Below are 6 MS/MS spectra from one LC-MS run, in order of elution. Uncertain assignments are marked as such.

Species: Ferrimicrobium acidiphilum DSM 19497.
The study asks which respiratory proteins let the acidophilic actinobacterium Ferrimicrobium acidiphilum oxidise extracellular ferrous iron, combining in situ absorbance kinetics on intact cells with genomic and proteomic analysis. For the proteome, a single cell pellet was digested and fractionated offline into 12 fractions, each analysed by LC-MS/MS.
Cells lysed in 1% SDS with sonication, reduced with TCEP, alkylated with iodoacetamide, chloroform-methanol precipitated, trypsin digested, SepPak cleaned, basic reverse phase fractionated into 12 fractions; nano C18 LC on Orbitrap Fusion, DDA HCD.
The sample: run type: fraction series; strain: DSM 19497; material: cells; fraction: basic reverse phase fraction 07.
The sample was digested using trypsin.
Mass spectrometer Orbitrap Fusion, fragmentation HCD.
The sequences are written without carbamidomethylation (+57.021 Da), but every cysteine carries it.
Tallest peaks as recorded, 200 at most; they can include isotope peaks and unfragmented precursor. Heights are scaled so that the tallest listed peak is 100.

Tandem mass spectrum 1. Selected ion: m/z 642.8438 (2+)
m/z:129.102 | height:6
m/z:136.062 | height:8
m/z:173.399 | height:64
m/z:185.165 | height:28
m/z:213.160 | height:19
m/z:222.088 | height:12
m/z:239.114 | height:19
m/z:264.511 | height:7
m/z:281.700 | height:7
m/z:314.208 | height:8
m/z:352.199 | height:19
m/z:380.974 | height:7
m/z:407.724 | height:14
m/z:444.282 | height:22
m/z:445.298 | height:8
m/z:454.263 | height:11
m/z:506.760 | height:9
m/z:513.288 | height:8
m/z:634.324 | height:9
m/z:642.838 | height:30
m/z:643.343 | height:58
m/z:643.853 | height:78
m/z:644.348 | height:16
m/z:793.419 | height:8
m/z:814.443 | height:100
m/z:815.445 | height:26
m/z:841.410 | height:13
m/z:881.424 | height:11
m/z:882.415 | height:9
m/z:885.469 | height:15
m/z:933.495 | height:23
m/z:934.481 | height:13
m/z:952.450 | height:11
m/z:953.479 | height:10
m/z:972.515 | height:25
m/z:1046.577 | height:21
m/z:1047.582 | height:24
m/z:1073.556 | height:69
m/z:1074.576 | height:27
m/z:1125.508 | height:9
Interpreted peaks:
  444.282 y4
  933.495 y9
  1046.577 y10 +L
  239.114 b2 +TH
  352.199 b3 +L
  841.410 b8
  129.102 y1-H2O
  634.324 precursor-NH3++
  1047.582 y10 13C
Best match: THLSISSDPSLK - high, 90%
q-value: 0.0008; From protein: Formate--tetrahydrofolate ligase (fhs, A0A0D8FUQ0); Observed mass: 1283.673 Da
Another precursor seems to contribute: IVTSAPVQSVER (2+, m/z 643.36): b2 213.160, b3 314.208, y7 814.443, y9 972.515, y10 1073.556

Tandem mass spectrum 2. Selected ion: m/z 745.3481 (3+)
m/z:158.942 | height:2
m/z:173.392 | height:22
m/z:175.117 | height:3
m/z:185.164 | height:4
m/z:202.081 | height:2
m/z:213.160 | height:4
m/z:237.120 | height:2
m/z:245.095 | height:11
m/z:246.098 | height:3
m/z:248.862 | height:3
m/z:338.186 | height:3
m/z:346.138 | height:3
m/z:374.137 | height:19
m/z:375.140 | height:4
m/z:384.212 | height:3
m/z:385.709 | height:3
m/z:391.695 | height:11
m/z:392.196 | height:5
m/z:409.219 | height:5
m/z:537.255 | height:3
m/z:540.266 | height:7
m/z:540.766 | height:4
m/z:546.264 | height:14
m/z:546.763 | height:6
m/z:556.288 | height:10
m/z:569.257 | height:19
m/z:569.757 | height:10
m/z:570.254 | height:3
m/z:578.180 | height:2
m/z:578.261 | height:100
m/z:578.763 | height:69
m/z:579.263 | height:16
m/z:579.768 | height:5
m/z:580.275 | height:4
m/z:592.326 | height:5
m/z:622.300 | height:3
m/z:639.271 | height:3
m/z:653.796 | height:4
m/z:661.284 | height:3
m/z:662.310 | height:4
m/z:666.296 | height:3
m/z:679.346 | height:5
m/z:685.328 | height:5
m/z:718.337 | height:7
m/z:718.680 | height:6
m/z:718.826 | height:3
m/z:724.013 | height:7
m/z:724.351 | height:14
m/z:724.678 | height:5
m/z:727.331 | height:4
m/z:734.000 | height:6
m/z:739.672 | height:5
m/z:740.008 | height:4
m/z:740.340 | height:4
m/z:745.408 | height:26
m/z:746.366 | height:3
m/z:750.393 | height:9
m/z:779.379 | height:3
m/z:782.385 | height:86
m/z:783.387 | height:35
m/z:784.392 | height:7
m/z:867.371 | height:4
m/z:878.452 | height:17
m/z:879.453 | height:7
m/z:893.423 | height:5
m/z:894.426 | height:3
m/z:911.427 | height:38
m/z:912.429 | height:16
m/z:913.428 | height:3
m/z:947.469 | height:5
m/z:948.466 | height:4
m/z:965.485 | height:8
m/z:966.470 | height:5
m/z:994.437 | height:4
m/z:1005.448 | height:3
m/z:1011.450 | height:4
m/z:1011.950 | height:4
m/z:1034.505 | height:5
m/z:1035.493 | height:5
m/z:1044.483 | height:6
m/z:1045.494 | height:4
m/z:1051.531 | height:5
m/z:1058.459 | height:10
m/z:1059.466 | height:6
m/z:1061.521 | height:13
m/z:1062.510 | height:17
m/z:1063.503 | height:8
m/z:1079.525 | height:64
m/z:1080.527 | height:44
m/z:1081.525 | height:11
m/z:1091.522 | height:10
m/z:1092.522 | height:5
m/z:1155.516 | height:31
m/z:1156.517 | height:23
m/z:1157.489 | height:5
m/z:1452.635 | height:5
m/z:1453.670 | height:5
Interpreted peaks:
  175.117 y1 +R
  338.186 y2 +Y
  409.219 y3 +A
  556.288 y4 +F
  685.328 y5 +E
  782.385 y6 +P
  391.695 y6++
  911.427 y7 +E
  1058.459 y8 +M(+15.99)
  1155.516 y9 +P
  578.261 y9++
  1011.450 y17++
  213.160 b2 +VL
  592.326 b5 +NQH
  679.346 b6 +S
  750.393 b7 +A
  878.452 b8 +Q
  965.485 b9 +S
  1079.525 b10 +N
  540.266 b10++
  662.310 b12++ +PM(+15.99)
  1452.635 b13 +E
  893.423 y7-H2O
  1091.522 y9-CH4SO
  546.264 y9-CH4SO++
  569.257 y9-H2O++
  947.469 b9-H2O
  1061.521 b10-H2O
  1062.510 b10-NH3
  653.796 b12-NH3++
  185.164 a2
  1051.531 a10
  724.013 precursor-CH4SO+++
  739.672 precursor-NH3+++
  202.081 int. SN
  245.095 int. PM(+15.99)
  374.137 int. PM(+15.99)E
  246.098 int. PM(+15.99) 13C
  375.140 int. PM(+15.99)E 13C
  392.196 y6++ 13C
  540.766 b10++ 13C
  546.763 y9-CH4SO++ 13C
  569.757 y9-H2O++ 13C
  570.254 y9-H2O++ 13C2
  578.763 y9++ 13C
  579.263 y9++ 13C2
  579.768 y9++ 13C3
  724.351 precursor-CH4SO+++ 13C
  740.008 precursor-NH3+++ 13C
  740.340 precursor-NH3+++ 13C2
  783.387 y6 13C
  784.392 y6 13C2
  879.453 b8 13C
  894.426 y7-H2O 13C
  912.429 y7 13C
  913.428 y7 13C2
  948.466 b9-H2O 13C
  1011.950 y17++ 13C
  1059.466 y8 13C
  1080.527 b10 13C
  1081.525 b10 13C2
  1092.522 y9-CH4SO 13C
  1156.517 y9 13C
Best match: VLNQHSAQSNPM(+15.99)EPEFAYR - very high, 99%
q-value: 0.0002; From protein: Catalase-peroxidase (katG, A0A0D8FQQ1); Observed mass: 2233.022 Da

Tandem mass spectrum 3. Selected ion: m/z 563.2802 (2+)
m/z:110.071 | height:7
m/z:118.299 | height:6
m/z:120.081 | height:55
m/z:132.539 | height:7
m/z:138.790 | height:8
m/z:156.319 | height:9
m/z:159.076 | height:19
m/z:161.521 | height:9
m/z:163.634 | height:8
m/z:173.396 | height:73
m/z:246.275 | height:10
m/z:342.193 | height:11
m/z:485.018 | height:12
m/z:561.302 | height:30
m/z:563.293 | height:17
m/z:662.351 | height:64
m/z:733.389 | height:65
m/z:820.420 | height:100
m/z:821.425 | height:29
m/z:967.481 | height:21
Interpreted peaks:
  561.302 y5
  662.351 y6 +T
  733.389 y7 +A
  820.420 y8 +S
  967.481 y9 +F
  159.076 b2 +TG
  120.081 imm F
  821.425 y8 13C
Best match: TGFSATGELSR - very high, 99%
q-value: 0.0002; From protein: Protein YceI (yceI, A0A0D8FS63); Observed mass: 1124.546 Da

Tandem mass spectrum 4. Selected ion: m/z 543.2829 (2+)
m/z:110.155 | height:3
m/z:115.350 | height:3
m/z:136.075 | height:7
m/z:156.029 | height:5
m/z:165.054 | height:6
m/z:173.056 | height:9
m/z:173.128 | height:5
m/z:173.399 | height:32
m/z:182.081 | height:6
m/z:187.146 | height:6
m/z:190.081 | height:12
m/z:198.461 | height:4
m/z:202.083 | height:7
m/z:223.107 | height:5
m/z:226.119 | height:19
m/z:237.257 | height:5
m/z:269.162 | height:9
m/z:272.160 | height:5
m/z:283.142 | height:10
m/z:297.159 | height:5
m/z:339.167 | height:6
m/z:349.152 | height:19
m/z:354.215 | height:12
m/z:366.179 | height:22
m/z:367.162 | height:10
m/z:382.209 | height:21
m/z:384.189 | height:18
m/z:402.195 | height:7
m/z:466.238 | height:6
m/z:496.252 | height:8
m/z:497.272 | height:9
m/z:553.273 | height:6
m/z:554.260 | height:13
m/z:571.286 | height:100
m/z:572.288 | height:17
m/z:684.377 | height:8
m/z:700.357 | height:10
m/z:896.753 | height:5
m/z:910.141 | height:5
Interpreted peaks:
  190.081 y2 +NG
  571.286 y6
  684.377 y7 +I
  202.083 b3 +GGS
  402.195 b5 +LS
  173.056 y2-NH3
  554.260 y6-NH3
  297.159 b4-H2O
  384.189 b5-H2O
  497.272 b6-H2O
  226.119 int. PQ
  283.142 int. PQG
  382.209 int. PQGV
  496.252 int. PQGVN
  572.288 y6 13C
Best match: GGSLSIPQGVNG - high, 90%
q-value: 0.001; From protein: Lipoprotein LpqB (FEAC_19450, A0A0D8FST7); Observed mass: 1084.551 Da

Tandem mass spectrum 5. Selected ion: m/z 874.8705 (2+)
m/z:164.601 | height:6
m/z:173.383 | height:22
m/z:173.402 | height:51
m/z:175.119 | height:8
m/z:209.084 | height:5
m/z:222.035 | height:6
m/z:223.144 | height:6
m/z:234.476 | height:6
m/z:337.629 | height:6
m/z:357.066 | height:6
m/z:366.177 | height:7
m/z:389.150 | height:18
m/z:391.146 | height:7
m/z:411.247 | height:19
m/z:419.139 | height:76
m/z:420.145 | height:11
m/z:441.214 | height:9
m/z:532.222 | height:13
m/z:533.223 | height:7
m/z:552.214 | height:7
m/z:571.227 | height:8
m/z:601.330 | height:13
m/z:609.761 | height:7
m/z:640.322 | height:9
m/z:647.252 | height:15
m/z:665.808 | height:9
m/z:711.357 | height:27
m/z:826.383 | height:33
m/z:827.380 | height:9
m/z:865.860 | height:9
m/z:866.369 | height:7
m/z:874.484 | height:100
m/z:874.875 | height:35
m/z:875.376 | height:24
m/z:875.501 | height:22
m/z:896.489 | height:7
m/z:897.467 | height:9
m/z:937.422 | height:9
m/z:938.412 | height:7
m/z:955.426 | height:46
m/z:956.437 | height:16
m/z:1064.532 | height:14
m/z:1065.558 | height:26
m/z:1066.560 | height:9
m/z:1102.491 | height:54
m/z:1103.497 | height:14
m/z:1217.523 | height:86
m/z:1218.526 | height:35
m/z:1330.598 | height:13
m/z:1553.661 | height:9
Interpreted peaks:
  175.119 y1 +R
  411.247 y3 +HV
  640.322 y5 +ND
  711.357 y6 +A
  826.383 y7 +D
  955.426 y8 +E
  1102.491 y9 +F
  1217.523 y10 +D
  1330.598 y11 +I
  665.808 y11++
  419.139 b3 +(-17.03)-QFC
  532.222 b4 +I
  647.252 b5 +D
  937.422 y8-H2O
  938.412 y8-NH3
  391.146 a3
  865.860 precursor-H2O++
  874.875 precursor++
  389.150 int. CID
  420.145 b3 13C
  533.223 b4 13C
  827.380 y7 13C
  866.369 precursor-H2O++ 13C
  875.376 precursor++ 13C
  956.437 y8 13C
  1103.497 y9 13C
  1218.526 y10 13C
Best match: (-17.03)-QFCIDFEDANDHVR - very high, 99%
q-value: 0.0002; From protein: Uncharacterized protein (FEAC_07690, A0A0D8FVN7); Observed mass: 1747.726 Da

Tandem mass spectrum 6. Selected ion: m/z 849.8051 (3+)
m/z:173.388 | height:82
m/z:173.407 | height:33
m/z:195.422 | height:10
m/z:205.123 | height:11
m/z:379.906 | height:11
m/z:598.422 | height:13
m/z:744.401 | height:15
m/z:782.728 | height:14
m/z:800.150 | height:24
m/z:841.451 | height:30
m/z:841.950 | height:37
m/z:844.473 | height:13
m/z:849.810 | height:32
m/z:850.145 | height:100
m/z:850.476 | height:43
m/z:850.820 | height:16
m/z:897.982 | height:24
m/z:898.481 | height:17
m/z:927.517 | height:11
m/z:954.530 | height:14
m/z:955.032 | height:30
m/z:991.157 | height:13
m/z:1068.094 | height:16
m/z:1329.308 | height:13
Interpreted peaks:
  744.401 y14++
  841.451 y16++ +GH
  897.982 y17++ +L
  954.530 y18++ +L
  1068.094 y20++ +NL
  927.517 y9-NH3
  849.810 precursor+++
  841.950 y16++ 13C
  898.481 y17++ 13C
  955.032 y18++ 13C
Best match: LDLANLLLGHPFGLEGVVVSGDRR - low, 60%; something else - low, 40%
Observed mass: 2546.393 Da